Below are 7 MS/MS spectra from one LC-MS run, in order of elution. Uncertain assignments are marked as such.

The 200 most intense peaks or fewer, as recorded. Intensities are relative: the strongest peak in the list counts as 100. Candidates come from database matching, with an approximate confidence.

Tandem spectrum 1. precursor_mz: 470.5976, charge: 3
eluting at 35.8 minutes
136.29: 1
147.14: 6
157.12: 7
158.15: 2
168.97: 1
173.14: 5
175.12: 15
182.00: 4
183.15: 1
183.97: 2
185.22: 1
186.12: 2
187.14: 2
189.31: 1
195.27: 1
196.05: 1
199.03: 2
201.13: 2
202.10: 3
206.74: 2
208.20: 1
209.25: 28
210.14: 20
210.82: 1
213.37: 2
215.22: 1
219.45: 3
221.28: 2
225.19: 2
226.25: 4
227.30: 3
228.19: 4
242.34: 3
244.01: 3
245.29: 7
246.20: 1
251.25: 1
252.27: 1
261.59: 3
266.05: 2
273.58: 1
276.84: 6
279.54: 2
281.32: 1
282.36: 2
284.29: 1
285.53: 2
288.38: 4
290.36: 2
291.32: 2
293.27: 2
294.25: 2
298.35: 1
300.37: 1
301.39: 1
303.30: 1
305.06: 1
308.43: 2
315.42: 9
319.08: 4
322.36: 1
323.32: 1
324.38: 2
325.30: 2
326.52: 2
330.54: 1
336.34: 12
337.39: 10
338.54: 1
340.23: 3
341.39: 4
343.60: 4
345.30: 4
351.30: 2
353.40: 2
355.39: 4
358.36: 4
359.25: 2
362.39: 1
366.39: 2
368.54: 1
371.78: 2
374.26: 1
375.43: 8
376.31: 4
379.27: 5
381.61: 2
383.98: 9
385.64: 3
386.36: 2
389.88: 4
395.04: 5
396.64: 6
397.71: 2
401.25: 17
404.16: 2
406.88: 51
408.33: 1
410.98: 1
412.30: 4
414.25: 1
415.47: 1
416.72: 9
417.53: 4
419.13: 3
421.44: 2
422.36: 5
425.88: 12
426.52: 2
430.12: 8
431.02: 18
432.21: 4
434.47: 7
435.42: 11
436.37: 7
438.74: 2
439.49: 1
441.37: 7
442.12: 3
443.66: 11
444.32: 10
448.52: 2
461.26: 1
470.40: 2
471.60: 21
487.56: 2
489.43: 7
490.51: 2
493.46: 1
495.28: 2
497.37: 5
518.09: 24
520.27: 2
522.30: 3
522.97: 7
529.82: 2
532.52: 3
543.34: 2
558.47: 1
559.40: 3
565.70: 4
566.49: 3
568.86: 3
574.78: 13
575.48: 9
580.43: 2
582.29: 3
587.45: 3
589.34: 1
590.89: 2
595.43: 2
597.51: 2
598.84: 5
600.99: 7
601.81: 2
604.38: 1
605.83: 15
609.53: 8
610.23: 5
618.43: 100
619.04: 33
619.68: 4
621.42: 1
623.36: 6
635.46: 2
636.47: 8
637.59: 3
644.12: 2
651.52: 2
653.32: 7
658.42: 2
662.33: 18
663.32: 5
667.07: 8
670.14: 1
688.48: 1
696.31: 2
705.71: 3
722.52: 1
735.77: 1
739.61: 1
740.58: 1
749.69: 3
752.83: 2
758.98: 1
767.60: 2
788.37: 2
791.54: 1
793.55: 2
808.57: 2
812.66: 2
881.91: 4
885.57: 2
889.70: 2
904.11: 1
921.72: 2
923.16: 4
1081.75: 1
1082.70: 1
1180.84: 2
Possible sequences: {"SSSNIATIK(cam)YLR": 0.75}
Explained peaks: 175.12 -> y1 or b2; 375.43 -> y5^2; 383.98 -> y9^3; 406.88 -> y10-H2O^3; 416.72 -> y6-H2O^2; 425.88 -> y6^2; 518.09 -> y8^2; 574.78 -> y9^2; 609.53 -> b11-H2O^2 or y10-H2O^2; 618.43 -> y10^2 or b11^2; 636.47 -> y4; 637.59 -> y4 iso1; 662.33 -> y11^2

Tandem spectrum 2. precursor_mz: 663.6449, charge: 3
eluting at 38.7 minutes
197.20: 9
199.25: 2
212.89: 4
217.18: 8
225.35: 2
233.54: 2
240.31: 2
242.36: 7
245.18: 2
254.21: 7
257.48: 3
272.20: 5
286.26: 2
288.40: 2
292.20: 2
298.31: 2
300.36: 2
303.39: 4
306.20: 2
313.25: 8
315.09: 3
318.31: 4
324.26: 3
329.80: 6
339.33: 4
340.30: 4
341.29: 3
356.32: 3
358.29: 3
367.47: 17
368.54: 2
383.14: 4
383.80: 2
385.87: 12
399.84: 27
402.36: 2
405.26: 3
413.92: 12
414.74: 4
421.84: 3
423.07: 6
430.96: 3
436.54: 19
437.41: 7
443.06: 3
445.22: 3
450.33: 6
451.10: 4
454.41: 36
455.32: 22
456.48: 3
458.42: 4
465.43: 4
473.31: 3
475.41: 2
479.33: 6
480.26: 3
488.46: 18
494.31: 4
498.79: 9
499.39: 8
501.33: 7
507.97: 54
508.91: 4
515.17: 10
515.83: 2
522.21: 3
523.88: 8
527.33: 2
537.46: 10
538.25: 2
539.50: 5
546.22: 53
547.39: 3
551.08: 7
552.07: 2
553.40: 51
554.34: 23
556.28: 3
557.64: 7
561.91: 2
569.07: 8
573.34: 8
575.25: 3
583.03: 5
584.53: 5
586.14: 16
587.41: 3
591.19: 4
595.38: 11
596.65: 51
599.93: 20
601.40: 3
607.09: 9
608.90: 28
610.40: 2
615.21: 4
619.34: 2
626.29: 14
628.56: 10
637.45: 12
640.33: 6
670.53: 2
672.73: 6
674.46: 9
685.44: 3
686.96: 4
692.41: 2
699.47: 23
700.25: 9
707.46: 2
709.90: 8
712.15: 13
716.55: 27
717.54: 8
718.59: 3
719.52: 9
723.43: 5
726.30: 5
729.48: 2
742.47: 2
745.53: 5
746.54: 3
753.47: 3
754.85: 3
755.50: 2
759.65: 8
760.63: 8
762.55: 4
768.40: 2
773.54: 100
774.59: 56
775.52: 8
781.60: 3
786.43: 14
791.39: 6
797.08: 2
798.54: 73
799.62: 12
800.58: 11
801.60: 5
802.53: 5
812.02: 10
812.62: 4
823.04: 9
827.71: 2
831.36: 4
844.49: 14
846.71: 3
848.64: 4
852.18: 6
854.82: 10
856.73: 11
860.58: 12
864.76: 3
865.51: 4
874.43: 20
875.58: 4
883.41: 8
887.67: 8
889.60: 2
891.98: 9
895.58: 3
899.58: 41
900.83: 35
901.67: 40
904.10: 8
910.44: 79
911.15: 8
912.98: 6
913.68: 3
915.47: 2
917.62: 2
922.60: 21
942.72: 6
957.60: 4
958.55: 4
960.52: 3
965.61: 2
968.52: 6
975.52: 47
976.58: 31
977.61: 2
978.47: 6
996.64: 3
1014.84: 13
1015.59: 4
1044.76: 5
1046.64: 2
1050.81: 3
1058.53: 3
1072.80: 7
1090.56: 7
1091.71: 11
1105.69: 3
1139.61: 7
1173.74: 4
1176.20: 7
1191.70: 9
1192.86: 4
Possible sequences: {"GIAGREDVTDN(deam)SGYVSGYK": 0.95}
Precursor mass error: +0.3 ppm
Organism: Sus scrofa
Explained peaks: 242.36 -> b3; 399.84 -> b8^2; 454.41 -> y4; 488.46 -> y9^2; 507.97 -> b10^2; 546.22 -> y10^2; 553.40 -> y5; 554.34 -> y5 iso1; 584.53 -> b6; 596.65 -> y11^2; 599.93 -> b12-H2O^2; 607.09 -> y17^3; 608.90 -> b12^2; 628.56 -> b13-H2O^2; 699.47 -> b7; 716.55 -> y6; 717.54 -> y6 iso1; 773.54 -> y7; 774.59 -> y7 iso1; 798.54 -> b8; 799.62 -> b8 iso1; 812.02 -> b16^2; 860.58 -> y8; 874.43 -> y16^2; 899.58 -> b9; 975.52 -> y9; 976.58 -> y9 iso1; 1090.56 -> y10; 1191.70 -> y11; 1192.86 -> y11 iso1

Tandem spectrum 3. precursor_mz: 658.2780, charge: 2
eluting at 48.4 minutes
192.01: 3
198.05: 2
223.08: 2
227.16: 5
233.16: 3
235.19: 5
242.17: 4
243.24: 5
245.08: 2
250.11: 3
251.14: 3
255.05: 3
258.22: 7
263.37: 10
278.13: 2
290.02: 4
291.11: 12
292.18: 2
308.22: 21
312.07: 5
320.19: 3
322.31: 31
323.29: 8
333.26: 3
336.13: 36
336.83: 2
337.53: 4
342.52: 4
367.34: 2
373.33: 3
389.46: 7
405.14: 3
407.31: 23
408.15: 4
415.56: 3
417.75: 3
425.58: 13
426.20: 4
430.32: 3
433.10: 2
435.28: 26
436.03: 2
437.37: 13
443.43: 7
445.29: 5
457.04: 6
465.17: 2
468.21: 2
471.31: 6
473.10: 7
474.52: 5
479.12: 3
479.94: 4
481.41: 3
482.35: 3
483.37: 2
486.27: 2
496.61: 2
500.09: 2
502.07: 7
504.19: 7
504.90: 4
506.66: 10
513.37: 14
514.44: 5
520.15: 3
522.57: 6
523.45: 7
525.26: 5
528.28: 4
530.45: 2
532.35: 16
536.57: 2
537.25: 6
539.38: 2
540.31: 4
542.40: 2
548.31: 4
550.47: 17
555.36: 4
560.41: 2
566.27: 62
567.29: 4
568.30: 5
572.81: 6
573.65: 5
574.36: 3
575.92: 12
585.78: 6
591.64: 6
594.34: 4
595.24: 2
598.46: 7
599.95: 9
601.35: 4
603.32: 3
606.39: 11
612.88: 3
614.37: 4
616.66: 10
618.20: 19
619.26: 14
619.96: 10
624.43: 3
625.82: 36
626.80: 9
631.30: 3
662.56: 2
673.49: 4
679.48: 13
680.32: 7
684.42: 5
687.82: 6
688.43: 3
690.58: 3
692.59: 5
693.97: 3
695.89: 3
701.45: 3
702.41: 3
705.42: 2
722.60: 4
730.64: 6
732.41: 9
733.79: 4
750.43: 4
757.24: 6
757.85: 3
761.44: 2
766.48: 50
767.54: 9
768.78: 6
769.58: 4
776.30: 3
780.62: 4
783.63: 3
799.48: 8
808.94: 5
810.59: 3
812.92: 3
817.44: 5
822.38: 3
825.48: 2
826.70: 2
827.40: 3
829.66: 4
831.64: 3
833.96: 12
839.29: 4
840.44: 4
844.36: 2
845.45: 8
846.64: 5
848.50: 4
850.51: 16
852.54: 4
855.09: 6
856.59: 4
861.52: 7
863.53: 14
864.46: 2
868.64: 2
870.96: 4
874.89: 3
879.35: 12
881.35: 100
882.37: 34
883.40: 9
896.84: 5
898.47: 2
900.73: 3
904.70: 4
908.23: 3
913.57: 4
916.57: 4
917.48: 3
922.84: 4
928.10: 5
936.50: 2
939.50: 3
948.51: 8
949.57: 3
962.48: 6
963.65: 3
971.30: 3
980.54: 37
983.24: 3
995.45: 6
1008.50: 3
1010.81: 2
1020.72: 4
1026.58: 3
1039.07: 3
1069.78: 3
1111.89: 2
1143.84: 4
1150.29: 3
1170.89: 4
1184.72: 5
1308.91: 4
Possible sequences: {"N(deam)GYVDSIEDM(ox)R": 0.95}
Precursor mass error: +1.3 ppm
Organism: Sus scrofa
Explained peaks: 308.22 -> a3; 322.31 -> y2; 336.13 -> b3; 407.31 -> a4; 435.28 -> b4; 437.37 -> y3; 532.35 -> b5-H2O; 550.47 -> b5; 566.27 -> y4; 567.29 -> y4 iso1; 679.48 -> y5; 680.32 -> y5 iso1; 732.41 -> b7-H2O; 750.43 -> b7; 766.48 -> y6; 767.54 -> y6 iso1; 863.53 -> y7-H2O; 879.35 -> b8; 881.35 -> y7; 882.37 -> y7 iso1; 980.54 -> y8

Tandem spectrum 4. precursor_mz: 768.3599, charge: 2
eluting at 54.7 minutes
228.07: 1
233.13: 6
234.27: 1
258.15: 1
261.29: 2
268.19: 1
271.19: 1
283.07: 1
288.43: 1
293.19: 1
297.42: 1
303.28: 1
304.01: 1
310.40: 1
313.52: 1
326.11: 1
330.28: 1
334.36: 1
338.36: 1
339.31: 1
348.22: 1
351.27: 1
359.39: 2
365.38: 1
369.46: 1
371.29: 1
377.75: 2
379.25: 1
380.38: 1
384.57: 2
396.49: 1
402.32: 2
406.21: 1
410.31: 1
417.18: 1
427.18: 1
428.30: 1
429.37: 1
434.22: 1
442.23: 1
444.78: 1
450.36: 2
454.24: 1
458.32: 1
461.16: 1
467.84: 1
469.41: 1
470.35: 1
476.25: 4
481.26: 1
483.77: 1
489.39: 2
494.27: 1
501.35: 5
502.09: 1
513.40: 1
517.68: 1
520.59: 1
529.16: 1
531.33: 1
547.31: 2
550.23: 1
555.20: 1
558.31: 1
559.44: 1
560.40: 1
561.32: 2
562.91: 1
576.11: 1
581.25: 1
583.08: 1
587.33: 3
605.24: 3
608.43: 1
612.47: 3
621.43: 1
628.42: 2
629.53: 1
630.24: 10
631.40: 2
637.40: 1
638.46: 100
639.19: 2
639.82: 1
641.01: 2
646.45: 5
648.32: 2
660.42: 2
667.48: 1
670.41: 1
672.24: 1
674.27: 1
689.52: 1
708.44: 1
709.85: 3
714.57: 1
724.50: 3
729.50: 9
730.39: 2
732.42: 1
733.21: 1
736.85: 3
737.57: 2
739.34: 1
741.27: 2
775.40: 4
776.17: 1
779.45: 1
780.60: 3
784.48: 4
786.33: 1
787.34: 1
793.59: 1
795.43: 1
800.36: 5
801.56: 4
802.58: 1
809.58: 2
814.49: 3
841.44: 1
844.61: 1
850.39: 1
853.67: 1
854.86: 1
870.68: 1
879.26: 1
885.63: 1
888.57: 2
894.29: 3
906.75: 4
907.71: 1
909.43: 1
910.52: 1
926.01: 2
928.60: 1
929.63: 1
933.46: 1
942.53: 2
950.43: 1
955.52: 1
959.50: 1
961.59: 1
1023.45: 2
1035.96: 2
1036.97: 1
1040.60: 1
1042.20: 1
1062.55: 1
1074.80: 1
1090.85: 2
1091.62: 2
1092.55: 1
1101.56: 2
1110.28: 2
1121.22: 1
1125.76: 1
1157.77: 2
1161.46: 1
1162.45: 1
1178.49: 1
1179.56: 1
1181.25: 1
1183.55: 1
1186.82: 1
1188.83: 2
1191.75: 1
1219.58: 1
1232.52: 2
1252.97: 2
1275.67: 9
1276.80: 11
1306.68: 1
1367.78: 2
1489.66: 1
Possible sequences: {"FLPSYQAVEYM(diox)R": 0.85}
Precursor mass error: -4.8 ppm
Explained peaks: 233.13 -> a2; 501.35 -> y3; 612.47 -> y4-H2O; 630.24 -> y4; 631.40 -> y4 iso1; 638.46 -> y10^2; 729.50 -> y5; 730.39 -> y5 iso1; 800.36 -> y6; 906.75 -> b8; 907.71 -> b8 iso1; 1275.67 -> y10

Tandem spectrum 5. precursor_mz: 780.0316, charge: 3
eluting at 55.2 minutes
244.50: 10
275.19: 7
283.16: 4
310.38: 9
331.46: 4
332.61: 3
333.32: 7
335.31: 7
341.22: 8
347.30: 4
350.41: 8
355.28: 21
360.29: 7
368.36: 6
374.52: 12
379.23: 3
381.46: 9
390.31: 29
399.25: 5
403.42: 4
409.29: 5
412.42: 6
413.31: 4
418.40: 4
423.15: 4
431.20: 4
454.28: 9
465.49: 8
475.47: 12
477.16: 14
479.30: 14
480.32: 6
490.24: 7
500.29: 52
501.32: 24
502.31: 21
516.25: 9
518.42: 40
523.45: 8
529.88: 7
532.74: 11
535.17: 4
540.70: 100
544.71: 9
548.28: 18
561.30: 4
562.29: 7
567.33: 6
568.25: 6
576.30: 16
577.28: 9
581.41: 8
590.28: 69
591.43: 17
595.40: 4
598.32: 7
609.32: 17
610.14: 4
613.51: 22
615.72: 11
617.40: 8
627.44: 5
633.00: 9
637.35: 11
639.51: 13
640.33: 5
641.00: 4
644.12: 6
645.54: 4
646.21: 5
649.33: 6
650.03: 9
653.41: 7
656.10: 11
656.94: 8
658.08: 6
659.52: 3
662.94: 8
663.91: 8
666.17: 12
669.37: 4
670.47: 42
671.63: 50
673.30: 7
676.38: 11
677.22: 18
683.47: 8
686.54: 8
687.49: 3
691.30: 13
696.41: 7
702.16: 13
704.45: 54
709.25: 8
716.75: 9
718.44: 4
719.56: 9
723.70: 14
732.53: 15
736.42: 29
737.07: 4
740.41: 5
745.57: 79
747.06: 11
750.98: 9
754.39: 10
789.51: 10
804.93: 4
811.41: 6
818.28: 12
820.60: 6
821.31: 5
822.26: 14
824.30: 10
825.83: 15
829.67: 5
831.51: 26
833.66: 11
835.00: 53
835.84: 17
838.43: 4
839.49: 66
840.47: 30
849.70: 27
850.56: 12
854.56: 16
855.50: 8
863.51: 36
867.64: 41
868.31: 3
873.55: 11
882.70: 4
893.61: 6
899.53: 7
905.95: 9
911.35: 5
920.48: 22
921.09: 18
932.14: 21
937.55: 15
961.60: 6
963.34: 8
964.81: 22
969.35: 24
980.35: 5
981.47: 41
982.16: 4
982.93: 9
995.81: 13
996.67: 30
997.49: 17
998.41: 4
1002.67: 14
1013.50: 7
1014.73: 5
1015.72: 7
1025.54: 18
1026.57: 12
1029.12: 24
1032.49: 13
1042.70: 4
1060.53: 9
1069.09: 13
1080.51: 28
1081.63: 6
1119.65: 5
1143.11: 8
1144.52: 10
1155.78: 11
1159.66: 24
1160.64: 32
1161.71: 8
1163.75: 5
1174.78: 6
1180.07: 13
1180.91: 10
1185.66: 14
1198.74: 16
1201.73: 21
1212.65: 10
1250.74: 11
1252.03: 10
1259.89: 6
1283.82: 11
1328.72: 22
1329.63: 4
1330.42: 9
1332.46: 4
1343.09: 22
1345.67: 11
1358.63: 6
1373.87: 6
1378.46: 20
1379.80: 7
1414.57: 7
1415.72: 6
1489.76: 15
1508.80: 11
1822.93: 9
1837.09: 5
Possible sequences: no reliable match

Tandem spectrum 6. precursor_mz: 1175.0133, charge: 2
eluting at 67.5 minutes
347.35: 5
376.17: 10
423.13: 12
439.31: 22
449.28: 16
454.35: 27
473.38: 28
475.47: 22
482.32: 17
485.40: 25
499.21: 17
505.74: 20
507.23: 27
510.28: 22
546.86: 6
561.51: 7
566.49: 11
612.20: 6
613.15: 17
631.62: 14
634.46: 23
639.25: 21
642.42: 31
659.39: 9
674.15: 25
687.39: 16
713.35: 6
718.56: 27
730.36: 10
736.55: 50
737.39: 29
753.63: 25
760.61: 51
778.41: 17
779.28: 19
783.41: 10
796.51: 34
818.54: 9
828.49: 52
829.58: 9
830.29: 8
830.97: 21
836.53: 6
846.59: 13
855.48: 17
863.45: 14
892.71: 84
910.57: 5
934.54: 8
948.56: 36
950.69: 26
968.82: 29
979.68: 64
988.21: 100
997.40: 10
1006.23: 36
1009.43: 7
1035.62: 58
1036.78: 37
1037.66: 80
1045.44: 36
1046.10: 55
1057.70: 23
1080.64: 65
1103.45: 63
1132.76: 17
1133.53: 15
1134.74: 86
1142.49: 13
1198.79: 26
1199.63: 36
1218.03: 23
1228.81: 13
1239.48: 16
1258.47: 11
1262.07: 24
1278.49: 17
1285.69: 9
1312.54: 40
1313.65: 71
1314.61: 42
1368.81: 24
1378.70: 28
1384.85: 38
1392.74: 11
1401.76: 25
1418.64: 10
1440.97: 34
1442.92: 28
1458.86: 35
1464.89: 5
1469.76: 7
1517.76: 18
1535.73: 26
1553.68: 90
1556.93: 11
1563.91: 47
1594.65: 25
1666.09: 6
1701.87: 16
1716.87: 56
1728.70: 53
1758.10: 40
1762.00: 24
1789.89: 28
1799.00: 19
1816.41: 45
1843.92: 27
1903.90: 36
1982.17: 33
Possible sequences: {"GSDDC(cam)GGFLKNYSGW(diox)ISYYK": 0.85}
Precursor mass error: +2.8 ppm
Explained peaks: 347.35 -> a4; 473.38 -> y3; 507.23 -> a5; 778.41 -> b8-H2O; 796.51 -> b8; 948.56 -> y7; 988.21 -> y16^2; 1009.43 -> a10; 1035.62 -> y8; 1036.78 -> y8 iso1; 1037.66 -> b10; 1045.44 -> y17^2; 1103.45 -> y18^2; 1198.79 -> y9; 1312.54 -> y10; 1401.76 -> b13; 1440.97 -> y11; 1458.86 -> b14; 1553.68 -> y12; 1758.10 -> y14; 1789.89 -> b16

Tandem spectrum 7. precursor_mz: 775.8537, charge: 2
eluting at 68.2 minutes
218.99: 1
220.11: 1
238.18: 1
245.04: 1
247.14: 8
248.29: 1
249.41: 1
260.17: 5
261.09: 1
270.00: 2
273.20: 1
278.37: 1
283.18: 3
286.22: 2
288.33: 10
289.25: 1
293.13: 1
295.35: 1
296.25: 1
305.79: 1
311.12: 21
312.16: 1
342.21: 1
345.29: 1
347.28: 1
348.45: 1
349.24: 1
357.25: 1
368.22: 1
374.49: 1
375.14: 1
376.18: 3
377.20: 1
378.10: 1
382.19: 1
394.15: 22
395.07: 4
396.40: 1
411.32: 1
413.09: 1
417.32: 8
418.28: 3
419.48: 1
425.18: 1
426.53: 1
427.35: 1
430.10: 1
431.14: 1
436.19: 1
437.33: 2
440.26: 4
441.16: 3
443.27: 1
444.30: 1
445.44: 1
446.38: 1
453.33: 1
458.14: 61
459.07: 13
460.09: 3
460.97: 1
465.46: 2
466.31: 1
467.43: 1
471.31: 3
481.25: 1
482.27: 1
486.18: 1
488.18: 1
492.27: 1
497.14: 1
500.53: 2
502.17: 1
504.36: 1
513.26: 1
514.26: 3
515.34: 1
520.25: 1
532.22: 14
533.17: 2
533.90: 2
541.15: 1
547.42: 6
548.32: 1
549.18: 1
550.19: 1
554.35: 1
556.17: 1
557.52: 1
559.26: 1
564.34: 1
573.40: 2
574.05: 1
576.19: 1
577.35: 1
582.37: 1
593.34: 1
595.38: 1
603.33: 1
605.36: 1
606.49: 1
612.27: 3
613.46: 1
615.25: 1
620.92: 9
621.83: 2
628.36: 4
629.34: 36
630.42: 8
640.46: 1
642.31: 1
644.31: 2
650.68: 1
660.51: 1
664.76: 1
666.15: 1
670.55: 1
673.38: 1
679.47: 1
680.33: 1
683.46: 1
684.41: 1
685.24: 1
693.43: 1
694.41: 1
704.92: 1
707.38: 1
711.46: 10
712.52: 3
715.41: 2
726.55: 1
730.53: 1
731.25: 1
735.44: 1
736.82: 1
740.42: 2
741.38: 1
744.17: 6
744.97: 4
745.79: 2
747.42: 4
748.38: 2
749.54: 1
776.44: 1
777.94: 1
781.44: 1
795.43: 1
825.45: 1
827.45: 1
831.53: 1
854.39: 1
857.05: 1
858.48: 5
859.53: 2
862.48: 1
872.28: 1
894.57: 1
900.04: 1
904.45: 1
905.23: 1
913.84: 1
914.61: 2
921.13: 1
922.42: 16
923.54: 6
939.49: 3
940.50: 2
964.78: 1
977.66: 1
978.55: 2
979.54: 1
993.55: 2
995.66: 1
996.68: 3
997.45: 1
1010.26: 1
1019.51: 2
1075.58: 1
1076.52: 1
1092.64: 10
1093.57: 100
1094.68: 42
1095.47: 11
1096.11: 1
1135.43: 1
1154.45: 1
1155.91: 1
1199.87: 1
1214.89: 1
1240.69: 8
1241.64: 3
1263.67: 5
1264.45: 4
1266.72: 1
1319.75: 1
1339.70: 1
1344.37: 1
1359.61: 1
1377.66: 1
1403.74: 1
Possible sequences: {"M(ox)YFPGYFPN(deam)ELR": 0.95}
Precursor mass error: +1.1 ppm
Explained peaks: 283.18 -> a2; 288.33 -> y2; 311.12 -> b2; 417.32 -> y3; 418.28 -> y3 iso1; 440.26 -> b3-H2O; 458.14 -> b3; 459.07 -> b3 iso1; 514.26 -> y4-H2O; 532.22 -> y4; 533.17 -> y4 iso1; 547.42 -> y9^2; 612.27 -> b5; 613.46 -> b5 iso1; 620.92 -> y10^2; 629.34 -> y5; 630.42 -> y5 iso1; 747.42 -> a6; 922.42 -> b7; 923.54 -> b7 iso1; 939.49 -> y7; 940.50 -> y7 iso1; 978.55 -> y8-H2O; 979.54 -> y8-H2O iso1; 1019.51 -> b8; 1093.57 -> y9; 1094.68 -> y9 iso1; 1240.69 -> y10; 1241.64 -> y10 iso1; 1263.67 -> b10

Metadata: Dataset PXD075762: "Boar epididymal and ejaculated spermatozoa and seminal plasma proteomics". The sample was prepared from Sus scrofa domesticus. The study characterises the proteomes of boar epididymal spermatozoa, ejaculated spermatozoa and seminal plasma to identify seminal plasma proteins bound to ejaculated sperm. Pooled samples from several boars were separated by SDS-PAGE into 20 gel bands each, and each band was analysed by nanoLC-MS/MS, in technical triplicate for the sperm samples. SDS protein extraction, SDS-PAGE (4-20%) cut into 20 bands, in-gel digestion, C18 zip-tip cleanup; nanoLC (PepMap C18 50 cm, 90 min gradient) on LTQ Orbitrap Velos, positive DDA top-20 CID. Recorded for this sample: strain: Pietrain; material: ejaculated spermatozoa; health: mature fertile; fraction: gel band 16; extract: SDS extraction, SDS-PAGE in-gel tryptic digest. The proteins underwent trypsin digestion. The instrument in this experiment was LTQ Orbitrap Velos; ions were fragmented by CID. MS2 resolution: low (0.5 m/z tolerance).